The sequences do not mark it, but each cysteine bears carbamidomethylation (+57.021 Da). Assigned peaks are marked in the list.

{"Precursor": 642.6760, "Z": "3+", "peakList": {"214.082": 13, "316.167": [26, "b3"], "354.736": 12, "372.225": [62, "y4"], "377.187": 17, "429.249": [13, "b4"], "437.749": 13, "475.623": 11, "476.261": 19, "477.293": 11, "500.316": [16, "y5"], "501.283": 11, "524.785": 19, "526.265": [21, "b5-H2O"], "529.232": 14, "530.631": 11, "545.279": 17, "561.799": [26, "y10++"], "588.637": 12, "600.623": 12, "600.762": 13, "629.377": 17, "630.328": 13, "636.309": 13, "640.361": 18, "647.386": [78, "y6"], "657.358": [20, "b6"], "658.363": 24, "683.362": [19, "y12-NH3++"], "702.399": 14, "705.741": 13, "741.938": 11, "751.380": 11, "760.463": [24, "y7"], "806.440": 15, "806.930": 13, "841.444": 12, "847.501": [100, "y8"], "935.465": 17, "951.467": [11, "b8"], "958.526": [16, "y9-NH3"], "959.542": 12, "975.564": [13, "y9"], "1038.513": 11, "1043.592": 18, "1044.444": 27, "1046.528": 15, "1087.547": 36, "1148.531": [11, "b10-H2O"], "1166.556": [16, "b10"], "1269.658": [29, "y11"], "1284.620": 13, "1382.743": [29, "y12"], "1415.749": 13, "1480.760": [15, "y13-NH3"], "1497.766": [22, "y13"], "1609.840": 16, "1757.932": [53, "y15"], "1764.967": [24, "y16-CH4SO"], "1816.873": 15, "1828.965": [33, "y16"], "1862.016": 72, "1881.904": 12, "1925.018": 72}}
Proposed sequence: PAFLDLFM[Oxidation]QSLFKPGAK
ID confidence: near certain, 99%
PTMs: oxidation on M8
Calculated mass: 1925.0121 Da
Matched intensity: 48%
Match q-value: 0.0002
Species: Mus musculus
Measured neutral mass: 1925.006 Da
Order not shown by the fragments: P14-K17

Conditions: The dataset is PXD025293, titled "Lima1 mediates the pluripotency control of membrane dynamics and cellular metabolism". The sample material stems from Mus musculus. The sample: treatment: proximity-dependent biotinylation of Lima1 interactors; extract: anti-biotin antibody enrichment of biotinylated peptides. Digestion enzyme: trypsin. Spectrometer: timsTOF Pro. These are deconvoluted peaks, so an ion of higher charge, the precursor included, can appear at its 1+ m/z.